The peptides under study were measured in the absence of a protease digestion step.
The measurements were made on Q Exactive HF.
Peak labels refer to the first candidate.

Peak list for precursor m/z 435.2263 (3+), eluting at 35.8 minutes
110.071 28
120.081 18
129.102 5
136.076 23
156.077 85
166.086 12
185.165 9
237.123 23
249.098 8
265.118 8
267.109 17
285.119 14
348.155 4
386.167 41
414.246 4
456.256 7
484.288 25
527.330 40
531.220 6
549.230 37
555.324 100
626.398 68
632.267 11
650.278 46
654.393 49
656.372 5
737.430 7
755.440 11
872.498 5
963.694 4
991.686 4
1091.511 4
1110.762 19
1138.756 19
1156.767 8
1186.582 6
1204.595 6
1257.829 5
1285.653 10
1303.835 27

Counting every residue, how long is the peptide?
Number of residues: 11.

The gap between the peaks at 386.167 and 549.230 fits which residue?
The two peaks differ by 163.063; this matches tyrosine (Y), residue mass 163.063.

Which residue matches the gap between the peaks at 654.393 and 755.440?
The spacing comes out at 101.047. That corresponds to threonine (T), residue mass 101.048.

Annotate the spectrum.
555.324 b5, 156.077 y1, 626.398 a6, 654.393 b6, 650.278 y5, 386.167 y3, 527.330 a5, 549.230 y4, 110.071 imm(H), 484.288 b4, 136.076 imm(Y), 237.123 internal TY-CO, 267.109 y2-H2O, 285.119 y2, 632.267 y5-H2O, 755.440 b7, 185.165 a2, 265.118 internal TY, 456.256 internal IRDA, 737.430 b7-H2O, 1186.582 y10-H2O, 1204.595 y10, 531.220 y4-H2O, 1091.511 y9

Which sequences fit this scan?
VIRDAVTYTEH
Match confidence: 0.99
Close rivals: none close

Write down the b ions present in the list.
b4, b5, b6 and b7.